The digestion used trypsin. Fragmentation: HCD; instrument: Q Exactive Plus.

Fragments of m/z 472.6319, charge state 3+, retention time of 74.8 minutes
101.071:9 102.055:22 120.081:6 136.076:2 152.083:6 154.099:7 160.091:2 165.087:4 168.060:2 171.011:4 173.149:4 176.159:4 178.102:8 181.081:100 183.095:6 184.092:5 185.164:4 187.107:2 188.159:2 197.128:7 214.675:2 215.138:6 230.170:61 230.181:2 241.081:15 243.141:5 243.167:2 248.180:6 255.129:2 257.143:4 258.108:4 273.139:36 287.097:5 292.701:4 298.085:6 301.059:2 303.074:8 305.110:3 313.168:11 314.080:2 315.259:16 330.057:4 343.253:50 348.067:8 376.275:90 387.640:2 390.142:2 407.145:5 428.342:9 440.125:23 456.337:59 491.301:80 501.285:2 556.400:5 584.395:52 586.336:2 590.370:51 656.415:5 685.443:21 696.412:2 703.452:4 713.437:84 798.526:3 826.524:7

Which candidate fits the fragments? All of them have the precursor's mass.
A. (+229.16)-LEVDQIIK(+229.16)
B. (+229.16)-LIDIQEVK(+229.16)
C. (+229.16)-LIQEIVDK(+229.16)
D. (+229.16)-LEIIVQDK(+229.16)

C = (+229.16)-LIQEIVDK(+229.16).

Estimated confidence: 0.99
Interpreted peaks:
- 376.275: y1
- 491.301: y2
- 590.370: y3
- 703.452: y4
- 343.253: b1
- 456.337: b2
- 584.395: b3
- 713.437: b4
- 826.524: b5
- 685.443: y4-H2O
- 696.412: b4-NH3
- 315.259: a1
- 428.342: a2
- 556.400: a3
- 798.526: a5
- 258.108: internal-QE
- 101.071: immonium Q
- 102.055: immonium E
- 230.170: cleaved tag